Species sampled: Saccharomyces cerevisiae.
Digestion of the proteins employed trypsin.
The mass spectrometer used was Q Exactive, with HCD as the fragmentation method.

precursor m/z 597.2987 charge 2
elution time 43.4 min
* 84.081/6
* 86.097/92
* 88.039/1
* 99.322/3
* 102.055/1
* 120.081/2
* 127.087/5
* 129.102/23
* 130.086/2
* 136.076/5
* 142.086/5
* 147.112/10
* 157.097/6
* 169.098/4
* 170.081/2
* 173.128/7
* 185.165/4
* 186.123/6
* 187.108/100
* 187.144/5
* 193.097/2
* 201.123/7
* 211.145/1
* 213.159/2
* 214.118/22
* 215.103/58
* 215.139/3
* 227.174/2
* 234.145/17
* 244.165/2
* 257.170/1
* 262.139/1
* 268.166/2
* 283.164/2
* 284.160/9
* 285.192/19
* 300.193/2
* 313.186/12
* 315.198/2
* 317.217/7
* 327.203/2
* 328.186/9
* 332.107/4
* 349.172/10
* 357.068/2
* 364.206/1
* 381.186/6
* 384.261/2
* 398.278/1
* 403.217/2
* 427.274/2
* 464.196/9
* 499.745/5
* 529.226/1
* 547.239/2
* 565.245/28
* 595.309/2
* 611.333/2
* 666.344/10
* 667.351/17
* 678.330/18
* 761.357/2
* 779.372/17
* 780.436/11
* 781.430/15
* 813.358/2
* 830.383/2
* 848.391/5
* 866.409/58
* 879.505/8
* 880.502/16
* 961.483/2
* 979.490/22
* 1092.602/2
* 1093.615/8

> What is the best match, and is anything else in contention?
{"DVISTITDDSK": "99%"}

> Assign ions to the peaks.
84.081 -> immonium K-NH3; 86.097 -> immonium L/I; 88.039 -> a1+; 129.102 -> y1-H2O+; 130.086 -> y1-NH3+; 147.112 -> y1+; 173.128 -> internal-IS-CO; 185.165 -> internal-VI-CO; 187.108 -> a2+; 187.144 -> internal-TI-CO; 201.123 -> internal-IS; 213.159 -> internal-VI; 215.103 -> b2+; 215.139 -> internal-TI; 234.145 -> y2+; 300.193 -> a3+; 328.186 -> b3+; 332.107 -> internal-TDD; 349.172 -> y3+; 381.186 -> y7-H2O++; 403.217 -> internal-STIT; 464.196 -> y4+; 547.239 -> y5-H2O+; 565.245 -> y5+; 611.333 -> b6-H2O+; 678.330 -> y6+; 779.372 -> y7+; 848.391 -> y8-H2O+; 866.409 -> y8+; 961.483 -> y9-H2O+; 979.490 -> y9+